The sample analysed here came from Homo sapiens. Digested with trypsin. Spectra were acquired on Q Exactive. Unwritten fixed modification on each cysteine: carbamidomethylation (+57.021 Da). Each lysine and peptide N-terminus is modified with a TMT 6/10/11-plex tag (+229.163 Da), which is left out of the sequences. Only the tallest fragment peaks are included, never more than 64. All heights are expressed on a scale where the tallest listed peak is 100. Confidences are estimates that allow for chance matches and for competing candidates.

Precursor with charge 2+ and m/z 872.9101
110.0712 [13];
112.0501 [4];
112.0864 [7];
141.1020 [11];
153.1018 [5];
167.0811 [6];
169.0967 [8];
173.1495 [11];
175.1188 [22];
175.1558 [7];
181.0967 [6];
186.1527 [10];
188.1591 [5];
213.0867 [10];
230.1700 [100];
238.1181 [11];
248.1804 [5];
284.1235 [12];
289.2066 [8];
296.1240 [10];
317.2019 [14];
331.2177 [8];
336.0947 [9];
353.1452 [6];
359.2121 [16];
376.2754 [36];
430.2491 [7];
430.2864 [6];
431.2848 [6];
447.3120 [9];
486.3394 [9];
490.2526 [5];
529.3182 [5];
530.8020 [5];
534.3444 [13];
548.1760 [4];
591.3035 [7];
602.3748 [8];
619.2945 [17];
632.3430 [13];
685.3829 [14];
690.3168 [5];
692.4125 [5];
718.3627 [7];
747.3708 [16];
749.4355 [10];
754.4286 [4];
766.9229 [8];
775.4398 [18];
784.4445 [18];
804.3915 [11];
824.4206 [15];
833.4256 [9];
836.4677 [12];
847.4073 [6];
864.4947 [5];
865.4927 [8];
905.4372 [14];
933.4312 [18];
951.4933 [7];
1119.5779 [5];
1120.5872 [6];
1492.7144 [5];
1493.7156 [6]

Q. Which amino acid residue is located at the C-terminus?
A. That is lysine (K).

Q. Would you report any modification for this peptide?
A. Yes, namely phosphorylation on S7.

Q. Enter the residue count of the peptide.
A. 10 residues long.

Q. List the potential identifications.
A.
  EMEVEES(+79.97)PEK: high, 99%

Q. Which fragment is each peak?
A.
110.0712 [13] [?];
112.0501 [4] [?];
112.0864 [7] [?];
141.1020 [11] [?];
153.1018 [5] [?];
167.0811 [6] [?];
169.0967 [8] [?];
173.1495 [11] [?];
175.1188 [22] [?];
175.1558 [7] [?];
181.0967 [6] [?];
186.1527 [10] [?];
188.1591 [5] [?];
213.0867 [10] [?];
230.1700 [100] [tag ion];
238.1181 [11] [?];
248.1804 [5] [?];
284.1235 [12] [?];
289.2066 [8] [?];
296.1240 [10] [?];
317.2019 [14] [?];
331.2177 [8] [a1];
336.0947 [9] [?];
353.1452 [6] [?];
359.2121 [16] [b1];
376.2754 [36] [y1];
430.2491 [7] [?];
430.2864 [6] [?];
431.2848 [6] [?];
447.3120 [9] [?];
486.3394 [9] [?];
490.2526 [5] [b2];
529.3182 [5] [?];
530.8020 [5] [?];
534.3444 [13] [?];
548.1760 [4] [?];
591.3035 [7] [a3];
602.3748 [8] [y3];
619.2945 [17] [b3];
632.3430 [13] [?];
685.3829 [14] [?];
690.3168 [5] [?];
692.4125 [5] [?];
718.3627 [7] [b4];
747.3708 [16] [?];
749.4355 [10] [?];
754.4286 [4] [?];
766.9229 [8] [?];
775.4398 [18] [?];
784.4445 [18] [?];
804.3915 [11] [?];
824.4206 [15] [?];
833.4256 [9] [?];
836.4677 [12] [?];
847.4073 [6] [b5];
864.4947 [5] [?];
865.4927 [8] [?];
905.4372 [14] [?];
933.4312 [18] [?];
951.4933 [7] [?];
1119.5779 [5] [?];
1120.5872 [6] [?];
1492.7144 [5] [?];
1493.7156 [6] [?]

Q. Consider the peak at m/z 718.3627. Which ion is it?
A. m/z 718.3627 is labelled b4, which refers to the first 4 residues (EMEV), charge 1+.

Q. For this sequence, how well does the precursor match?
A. Calculated m/z: 872.9095; error: +0.7 ppm.

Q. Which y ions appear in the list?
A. y1 and y3.